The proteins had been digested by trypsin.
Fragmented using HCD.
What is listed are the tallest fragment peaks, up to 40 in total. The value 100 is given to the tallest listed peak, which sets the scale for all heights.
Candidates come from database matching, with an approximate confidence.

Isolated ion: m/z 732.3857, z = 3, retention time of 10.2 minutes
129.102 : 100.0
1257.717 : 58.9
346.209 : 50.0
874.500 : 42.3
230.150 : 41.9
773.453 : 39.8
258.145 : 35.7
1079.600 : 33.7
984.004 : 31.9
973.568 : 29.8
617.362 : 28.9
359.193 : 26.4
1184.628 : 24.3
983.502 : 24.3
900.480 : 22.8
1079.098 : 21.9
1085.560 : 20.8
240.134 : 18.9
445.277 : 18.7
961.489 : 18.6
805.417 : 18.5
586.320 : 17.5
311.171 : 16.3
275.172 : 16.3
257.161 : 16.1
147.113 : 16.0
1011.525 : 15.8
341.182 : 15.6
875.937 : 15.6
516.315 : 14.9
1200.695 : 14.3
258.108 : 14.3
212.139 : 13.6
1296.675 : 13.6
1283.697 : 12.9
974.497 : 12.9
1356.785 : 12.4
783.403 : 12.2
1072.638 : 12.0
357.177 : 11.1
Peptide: not identified
Observed mass: 2194.135 Da